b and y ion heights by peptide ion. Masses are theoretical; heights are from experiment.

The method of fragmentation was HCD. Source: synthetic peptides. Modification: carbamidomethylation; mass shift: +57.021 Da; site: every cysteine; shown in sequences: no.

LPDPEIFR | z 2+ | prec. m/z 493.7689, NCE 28
175.119 5 y1
211.144 11 b2
322.187 3 y2
326.171 11 b3
331.187 15 y5(2+)
388.701 5 y6(2+)
435.271 2 y3
437.227 100 y7(2+)
564.314 3 y4
661.367 55 y5
776.394 24 y6
873.446 16 y7

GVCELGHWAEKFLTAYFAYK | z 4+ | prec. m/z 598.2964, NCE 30
147.113 21 y1
157.097 33 b2
310.176 14 y2
381.213 14 y3
528.282 17 y4
592.303 10 y14(3+)
611.310 10 y15(3+)
649.005 14 y16(3+)
691.345 27 y5
692.019 20 y17(3+)
726.382 9 y12(2+)
745.363 100 y18(3+)
762.382 23 y6
819.422 16 y13(2+)
863.430 52 y7
887.951 7 y14(2+)
916.462 20 y15(2+)
973.004 16 y16(2+)
976.514 33 y8
1123.582 12 y9

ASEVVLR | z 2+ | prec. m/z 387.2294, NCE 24
159.076 37 b2
175.119 21 y1
243.674 2 y4(2+)
288.119 14 b3
288.203 26 y2
308.195 1 y5(2+)
351.711 7 y6(2+)
387.187 6 b4
387.271 100 y3
486.340 90 y4
615.382 89 y5
702.414 29 y6

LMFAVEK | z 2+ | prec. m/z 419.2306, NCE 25
147.113 3 y1
245.132 17 b2
276.155 8 y2
297.168 2 y5(2+)
362.689 2 y6(2+)
375.224 7 y3
392.200 1 b3
446.261 11 y4
463.237 1 b4
562.306 1 b5
593.329 100 y5
724.370 36 y6

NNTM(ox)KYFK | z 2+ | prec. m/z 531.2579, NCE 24
147.113 100 y1
229.093 65 b2
294.181 53 y2
457.245 49 y3
474.236 78 y7(2+)
585.340 10 y4
732.375 33 y5
768.334 12 b6
833.423 76 y6
915.403 44 b7

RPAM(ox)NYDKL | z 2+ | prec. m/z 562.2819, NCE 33
132.102 8 y1
254.161 9 b2
260.197 35 y2
325.198 6 b3
375.224 7 y3
472.234 11 b4
586.277 28 b5
749.340 30 b6
864.367 100 b7
992.462 9 b8

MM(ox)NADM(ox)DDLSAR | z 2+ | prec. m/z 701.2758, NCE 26
175.119 29 y1
246.156 10 y2
279.083 79 b2
333.188 42 y3
393.126 45 b3
446.272 18 y4
464.163 40 b4
561.299 19 y5
562.238 13 y10(2+)
676.326 58 y6
823.361 20 y7
938.388 69 y8
1009.425 61 y9
1123.468 100 y10

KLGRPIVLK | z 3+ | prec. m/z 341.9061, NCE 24
147.113 15 y1
228.158 1 b4(2+)
242.186 2 b2
260.197 6 y2
285.205 1 y5(2+)
333.227 2 b6(2+)
359.265 2 y3
382.761 9 b7(2+)
391.766 30 y7(2+)
439.303 10 b8(2+)
448.308 100 y8(2+)
455.309 1 b4
569.402 3 y5
665.446 1 b6
764.514 4 b7
782.525 1 y7

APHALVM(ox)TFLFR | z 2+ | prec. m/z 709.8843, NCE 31
169.097 7 b2
175.119 10 y1
306.156 34 b3
322.187 19 y2
377.193 21 b4
435.271 3 y3
465.249 1 y7(2+)
490.277 12 b5
521.791 1 y8(2+)
557.310 1 y9(2+)
582.340 6 y4
589.346 7 b6
625.839 100 y10(2+)
674.366 18 y11(2+)
683.388 11 y5
736.381 2 b7
830.423 15 y6
837.429 1 b8
929.491 25 y7
984.497 1 b9
1042.575 35 y8
1097.581 1 b10
1113.613 34 y9
1244.650 1 b11
1250.671 13 y10